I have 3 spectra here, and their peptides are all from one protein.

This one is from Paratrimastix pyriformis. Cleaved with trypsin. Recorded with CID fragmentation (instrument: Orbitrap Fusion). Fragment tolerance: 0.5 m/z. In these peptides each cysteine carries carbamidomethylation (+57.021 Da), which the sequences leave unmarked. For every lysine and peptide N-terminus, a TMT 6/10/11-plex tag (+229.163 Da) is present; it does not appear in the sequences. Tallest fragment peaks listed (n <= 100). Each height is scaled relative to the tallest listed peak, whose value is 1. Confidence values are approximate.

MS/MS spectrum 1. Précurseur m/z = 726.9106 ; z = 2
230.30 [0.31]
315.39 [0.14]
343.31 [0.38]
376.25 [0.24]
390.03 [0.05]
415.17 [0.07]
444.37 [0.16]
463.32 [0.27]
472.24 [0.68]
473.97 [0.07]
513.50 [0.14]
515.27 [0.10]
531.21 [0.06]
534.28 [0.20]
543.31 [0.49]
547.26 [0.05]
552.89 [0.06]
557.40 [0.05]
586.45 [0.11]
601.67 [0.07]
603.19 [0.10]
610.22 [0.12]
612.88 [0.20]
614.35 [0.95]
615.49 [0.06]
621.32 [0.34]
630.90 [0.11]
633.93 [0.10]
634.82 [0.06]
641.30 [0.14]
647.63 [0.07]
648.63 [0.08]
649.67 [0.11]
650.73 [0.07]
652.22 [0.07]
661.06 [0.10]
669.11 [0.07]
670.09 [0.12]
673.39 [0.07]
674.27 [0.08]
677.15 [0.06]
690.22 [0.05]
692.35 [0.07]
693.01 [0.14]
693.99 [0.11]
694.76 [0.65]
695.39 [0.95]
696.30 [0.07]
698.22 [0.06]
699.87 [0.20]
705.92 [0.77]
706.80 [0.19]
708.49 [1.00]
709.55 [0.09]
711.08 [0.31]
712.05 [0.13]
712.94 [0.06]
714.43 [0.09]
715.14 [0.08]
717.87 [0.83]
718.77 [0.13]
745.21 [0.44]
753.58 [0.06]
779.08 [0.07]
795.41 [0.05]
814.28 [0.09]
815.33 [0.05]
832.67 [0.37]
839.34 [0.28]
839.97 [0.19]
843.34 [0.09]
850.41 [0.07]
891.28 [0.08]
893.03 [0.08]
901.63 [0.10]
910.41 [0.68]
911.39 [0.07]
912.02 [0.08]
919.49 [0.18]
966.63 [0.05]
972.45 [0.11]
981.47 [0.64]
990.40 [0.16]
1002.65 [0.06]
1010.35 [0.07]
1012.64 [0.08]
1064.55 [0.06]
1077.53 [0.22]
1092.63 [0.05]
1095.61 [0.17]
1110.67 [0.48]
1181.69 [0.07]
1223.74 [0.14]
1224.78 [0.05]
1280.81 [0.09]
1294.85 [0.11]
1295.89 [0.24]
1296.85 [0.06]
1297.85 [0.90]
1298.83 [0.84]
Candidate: LEAAMSSASK
Certainty: firm
Labelled peaks:
  343.31 b1
  376.25 y1
  444.37 a2
  463.32 y2
  472.24 b2
  515.27 a3
  534.28 y3
  543.31 b3
  614.35 b4
  615.49 b4 iso1
  621.32 y4
  708.49 y5
  709.55 y5 iso1
  717.87 prec-18^2+
  839.34 y6
  910.41 y7
  911.39 y7 iso1
  919.49 b7
  972.45 b8-18
  981.47 y8
  990.40 b8
  1077.53 b9
  1092.63 y9-18
  1110.67 y9

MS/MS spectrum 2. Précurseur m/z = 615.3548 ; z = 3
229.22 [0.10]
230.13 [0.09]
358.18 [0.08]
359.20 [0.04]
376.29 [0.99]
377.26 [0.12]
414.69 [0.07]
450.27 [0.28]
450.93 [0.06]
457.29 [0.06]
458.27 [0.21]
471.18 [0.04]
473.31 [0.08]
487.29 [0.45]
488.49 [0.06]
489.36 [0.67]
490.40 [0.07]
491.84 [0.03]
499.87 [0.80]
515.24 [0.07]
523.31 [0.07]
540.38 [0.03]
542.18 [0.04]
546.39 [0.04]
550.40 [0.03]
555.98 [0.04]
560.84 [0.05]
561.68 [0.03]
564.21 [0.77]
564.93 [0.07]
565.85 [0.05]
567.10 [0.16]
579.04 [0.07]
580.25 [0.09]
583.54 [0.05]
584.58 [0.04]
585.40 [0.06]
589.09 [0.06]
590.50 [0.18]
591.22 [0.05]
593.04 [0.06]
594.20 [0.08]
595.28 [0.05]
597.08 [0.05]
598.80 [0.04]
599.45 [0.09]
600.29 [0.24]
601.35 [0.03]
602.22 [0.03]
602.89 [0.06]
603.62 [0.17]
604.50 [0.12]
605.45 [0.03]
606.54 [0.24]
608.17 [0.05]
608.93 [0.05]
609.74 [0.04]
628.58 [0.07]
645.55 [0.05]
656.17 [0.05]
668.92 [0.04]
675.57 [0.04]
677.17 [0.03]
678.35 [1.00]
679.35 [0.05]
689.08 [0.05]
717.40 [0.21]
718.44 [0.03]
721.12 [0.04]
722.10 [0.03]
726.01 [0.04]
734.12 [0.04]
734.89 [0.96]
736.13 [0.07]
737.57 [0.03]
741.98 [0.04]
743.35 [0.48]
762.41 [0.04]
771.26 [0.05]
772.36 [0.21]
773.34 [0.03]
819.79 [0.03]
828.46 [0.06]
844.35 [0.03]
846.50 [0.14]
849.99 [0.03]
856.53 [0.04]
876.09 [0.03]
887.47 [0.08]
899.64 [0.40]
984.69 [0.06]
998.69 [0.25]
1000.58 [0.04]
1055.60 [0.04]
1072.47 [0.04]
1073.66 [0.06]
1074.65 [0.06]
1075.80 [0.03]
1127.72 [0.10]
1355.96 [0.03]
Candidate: VQDQAGAVEVEIK
Certainty: firm
Labelled peaks:
  229.22 b2^2+
  376.29 y1
  377.26 y1 iso1
  450.27 b7^2+
  457.29 b2
  473.31 y6^2+
  489.36 y2
  490.40 y2 iso1
  499.87 b8^2+
  564.21 b9^2+
  600.29 y3-18
  678.35 b11^2+
  717.40 y4
  718.44 y4 iso1
  734.89 b12^2+
  846.50 y5
  899.64 b7
  998.69 b8
  1073.66 y8
  1127.72 b9

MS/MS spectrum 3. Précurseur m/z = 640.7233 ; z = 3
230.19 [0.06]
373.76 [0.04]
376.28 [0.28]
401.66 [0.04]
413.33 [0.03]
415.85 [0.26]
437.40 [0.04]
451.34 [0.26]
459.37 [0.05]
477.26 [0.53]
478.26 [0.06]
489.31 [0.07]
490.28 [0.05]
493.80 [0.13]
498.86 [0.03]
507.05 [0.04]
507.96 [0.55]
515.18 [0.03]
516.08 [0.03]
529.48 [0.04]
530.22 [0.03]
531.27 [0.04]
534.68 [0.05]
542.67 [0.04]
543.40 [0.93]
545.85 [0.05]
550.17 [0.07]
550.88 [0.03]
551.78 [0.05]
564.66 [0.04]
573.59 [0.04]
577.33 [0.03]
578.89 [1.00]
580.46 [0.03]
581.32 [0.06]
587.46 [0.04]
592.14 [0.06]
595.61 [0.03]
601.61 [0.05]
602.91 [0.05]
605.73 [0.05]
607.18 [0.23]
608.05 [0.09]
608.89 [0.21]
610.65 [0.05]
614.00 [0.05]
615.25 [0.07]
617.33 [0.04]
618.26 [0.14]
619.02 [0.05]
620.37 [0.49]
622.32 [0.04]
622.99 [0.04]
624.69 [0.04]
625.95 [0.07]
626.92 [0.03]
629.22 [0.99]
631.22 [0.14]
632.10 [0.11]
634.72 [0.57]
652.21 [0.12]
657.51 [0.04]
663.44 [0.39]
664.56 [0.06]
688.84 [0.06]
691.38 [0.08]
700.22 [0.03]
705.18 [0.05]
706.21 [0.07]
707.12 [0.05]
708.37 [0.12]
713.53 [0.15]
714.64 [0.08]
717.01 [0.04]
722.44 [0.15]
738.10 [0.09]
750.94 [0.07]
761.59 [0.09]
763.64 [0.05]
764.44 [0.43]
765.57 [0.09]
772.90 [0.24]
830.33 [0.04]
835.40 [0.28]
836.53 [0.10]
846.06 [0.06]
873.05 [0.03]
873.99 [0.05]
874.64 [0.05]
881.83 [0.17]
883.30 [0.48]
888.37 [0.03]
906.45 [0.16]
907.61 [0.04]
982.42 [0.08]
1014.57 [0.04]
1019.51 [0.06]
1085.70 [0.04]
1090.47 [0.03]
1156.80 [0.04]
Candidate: KNEALAATWTK
Certainty: firm
Labelled peaks:
  376.28 y1
  415.85 b3^2+
  451.34 b4^2+
  477.26 y2
  478.26 y2 iso1
  507.96 b5^2+
  543.40 b6^2+
  545.85 y8^2+
  578.89 b7^2+
  587.46 b1
  620.37 b8-18^2+
  629.22 b8^2+
  634.72 prec-18^3+
  663.44 y3
  664.56 y3 iso1
  713.53 b9-18^2+
  722.44 b9^2+
  764.44 y4
  765.57 y4 iso1
  772.90 b10^2+
  835.40 y5
  836.53 y5 iso1
  906.45 y6
  907.61 y6 iso1
  1014.57 b5
  1019.51 y7
  1085.70 b6
  1156.80 b7

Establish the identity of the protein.
Structural maintenance of chromosomes protein (PAPYR_5151, A0ABQ8UIM5).